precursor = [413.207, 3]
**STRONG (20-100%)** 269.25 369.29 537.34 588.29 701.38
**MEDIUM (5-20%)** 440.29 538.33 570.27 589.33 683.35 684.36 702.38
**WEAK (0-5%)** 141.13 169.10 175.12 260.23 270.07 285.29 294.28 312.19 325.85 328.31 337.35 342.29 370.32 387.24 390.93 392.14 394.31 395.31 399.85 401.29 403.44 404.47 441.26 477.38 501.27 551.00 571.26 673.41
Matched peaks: y1 +R at 175.12 | y3 +GH at 369.29 | y4 +A at 440.29 | y5 +P at 537.34 | y5 2+ at 269.25 | y9 2+ at 477.38 | y10 2+ +F at 551.00 | b2 +HF at 285.29 | b4 +TD at 501.27 | b5 +S at 588.29 | b6 +L at 701.38 | b7 2+ +P at 399.85 | y2-H2O at 294.28 | b5-H2O at 570.27 | b6-H2O at 683.35 | b6-H2O 2+ at 342.29 | y3 isotope at 370.32 | y4 isotope at 441.26 | y5 isotope at 538.33 | b5-H2O isotope at 571.26 | b5 isotope at 589.33 | b6-H2O isotope at 684.36 | b6 isotope at 702.38
First choice: HFTDSLPAGHR [almost certain]
Mods: none
Chemical formula: C54H80N18O16
Theoretical neutral mass: 1236.6000 Da
Backbone bonds with an ion: 8 of 10
Observed mass: 1236.599 Da

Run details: Organism of origin: Mycobacterium tuberculosis variant bovis BCG. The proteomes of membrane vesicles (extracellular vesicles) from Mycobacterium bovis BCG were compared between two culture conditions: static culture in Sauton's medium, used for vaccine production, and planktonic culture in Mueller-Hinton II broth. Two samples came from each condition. Sample conditions: strain: BCG; material: membrane vesicles; extract: SDS-PAGE in-gel tryptic digest. Digestion protease: trypsin. Run on LTQ Orbitrap Velos Pro. The fragment scans are low resolution (about ±0.5 m/z).